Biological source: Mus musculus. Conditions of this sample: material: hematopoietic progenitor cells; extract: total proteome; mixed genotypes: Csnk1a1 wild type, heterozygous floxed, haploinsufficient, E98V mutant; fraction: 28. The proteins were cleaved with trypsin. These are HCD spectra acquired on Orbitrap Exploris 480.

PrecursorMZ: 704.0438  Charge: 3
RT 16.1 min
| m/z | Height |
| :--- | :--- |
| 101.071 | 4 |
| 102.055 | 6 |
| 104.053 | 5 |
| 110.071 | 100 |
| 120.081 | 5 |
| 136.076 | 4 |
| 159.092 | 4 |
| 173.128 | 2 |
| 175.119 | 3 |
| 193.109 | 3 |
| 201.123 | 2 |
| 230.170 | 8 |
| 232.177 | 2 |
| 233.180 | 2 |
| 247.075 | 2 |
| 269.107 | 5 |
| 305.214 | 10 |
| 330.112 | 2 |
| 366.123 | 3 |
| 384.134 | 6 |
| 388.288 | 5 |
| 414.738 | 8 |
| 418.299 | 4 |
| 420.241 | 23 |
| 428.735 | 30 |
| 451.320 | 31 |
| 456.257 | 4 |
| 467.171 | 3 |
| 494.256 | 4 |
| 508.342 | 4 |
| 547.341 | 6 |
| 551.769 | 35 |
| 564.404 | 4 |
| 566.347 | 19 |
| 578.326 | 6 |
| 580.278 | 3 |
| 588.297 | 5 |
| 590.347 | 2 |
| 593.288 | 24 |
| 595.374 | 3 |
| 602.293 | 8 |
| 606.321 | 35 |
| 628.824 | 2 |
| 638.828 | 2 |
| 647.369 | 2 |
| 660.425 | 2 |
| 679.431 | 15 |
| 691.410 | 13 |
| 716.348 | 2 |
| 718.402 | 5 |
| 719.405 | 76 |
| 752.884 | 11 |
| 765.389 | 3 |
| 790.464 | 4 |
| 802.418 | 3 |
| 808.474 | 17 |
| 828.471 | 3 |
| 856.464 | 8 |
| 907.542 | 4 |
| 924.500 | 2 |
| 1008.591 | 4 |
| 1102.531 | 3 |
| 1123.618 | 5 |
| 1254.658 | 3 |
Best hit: (tmtpro)-DWLHMDTVELDK(tmtpro) - very high
Modified residues: a TMTpro tag on the N-terminus and a TMTpro tag on K12
Error: +1.6 ppm
Explained intensity: 81%
Cleavages seen: 11 of 11
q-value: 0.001
Source protein: RNA polymerase II-associated protein 1 (Rpap1, Q80TE0)
Species: Mus musculus
Neutral mass: 2109.110 Da
Residues whose order the peaks leave open: none
Ions assigned: 451.320 is y1+, 566.347 is y2+, 679.431 is y3+, 808.474 is y4+, 907.542 is y5+, 1008.591 is y6+, 1123.618 is y7+, 1254.658 is y8+, 420.241 is b1+, 606.321 is b2+, 719.405 is b3+, 856.464 is b4+, 428.735 is b4++, 494.256 is b5++, 1102.531 is b6+, 551.769 is b6++, 602.293 is b7++, 716.348 is b9++, 790.464 is y4-H2O+, 593.288 is b7-H2O++, 578.326 is a2+, 691.410 is a3+, 828.471 is a4+, 173.128 is internal-TV-CO, 201.123 is internal-TV, 247.075 is internal-MD, 269.107 is internal-HM, 384.134 is internal-HMD, 102.055 is Imm-E, 104.053 is Imm-M, 110.071 is Imm-H, 159.092 is Imm-W, 305.214 is cleaved tag